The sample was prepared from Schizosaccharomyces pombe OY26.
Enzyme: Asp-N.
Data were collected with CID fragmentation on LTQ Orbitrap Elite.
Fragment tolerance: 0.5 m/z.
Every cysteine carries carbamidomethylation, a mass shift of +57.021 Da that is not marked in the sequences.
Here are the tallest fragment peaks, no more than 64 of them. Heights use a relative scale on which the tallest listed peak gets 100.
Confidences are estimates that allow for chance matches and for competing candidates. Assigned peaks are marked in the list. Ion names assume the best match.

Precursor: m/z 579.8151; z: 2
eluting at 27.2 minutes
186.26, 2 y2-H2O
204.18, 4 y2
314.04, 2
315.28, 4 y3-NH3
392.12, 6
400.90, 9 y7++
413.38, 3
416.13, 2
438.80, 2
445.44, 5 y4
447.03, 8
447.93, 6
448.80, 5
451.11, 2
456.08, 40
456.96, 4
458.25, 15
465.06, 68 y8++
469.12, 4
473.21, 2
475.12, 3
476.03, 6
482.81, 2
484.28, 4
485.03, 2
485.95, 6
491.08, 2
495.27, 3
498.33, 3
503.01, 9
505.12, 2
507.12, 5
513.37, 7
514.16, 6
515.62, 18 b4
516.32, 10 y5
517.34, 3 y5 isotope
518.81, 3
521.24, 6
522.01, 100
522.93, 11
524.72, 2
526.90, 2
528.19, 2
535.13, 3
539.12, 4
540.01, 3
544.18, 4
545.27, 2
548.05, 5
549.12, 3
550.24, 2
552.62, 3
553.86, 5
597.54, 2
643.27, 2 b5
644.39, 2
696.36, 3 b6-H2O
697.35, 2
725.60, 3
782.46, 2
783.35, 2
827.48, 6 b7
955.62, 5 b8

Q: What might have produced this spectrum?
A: DDQRKALQGK
Estimated probability: 0.99